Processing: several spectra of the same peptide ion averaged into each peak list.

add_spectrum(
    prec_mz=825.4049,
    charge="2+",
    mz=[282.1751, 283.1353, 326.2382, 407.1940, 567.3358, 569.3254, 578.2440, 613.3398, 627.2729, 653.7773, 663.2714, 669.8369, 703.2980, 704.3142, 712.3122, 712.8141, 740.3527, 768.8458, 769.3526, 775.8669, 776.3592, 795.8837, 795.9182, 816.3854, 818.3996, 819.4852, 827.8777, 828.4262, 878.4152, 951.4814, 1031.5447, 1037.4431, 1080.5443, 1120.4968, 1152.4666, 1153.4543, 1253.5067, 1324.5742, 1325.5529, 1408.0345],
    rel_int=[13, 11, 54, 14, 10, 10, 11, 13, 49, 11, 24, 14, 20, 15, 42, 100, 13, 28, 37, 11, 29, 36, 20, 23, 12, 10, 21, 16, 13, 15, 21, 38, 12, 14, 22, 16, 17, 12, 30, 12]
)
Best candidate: ILVATDC[+57.0215]HLGYMEK
Estimated probability: 0.99
Modifications: carbamidomethylation on C7
Chemical formula: C72H116N18O22S2
Calculated monoisotopic mass: 1648.7953 Da
Share of listed intensity explained: 47%
Bonds covered: 10 of 13
Identified fragments: 407.1940 y3 | 627.2729 y5 | 740.3527 y6 | 1037.4431 y8 | 1152.4666 y9 | 1253.5067 y10 | 1324.5742 y11 | 712.3122 y12^2 | 768.8458 y13^2 | 326.2382 b3 | 613.3398 b6 | 1080.5443 b10 | 653.7773 y11-H2O^2 | 703.2980 y12-H2O^2 | 816.3854 parent-H2O^2 | 769.3526 y13^2 M+1 | 1153.4543 y9 M+1

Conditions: Taxonomy: Zea mays. Note that fragmentation was by CID.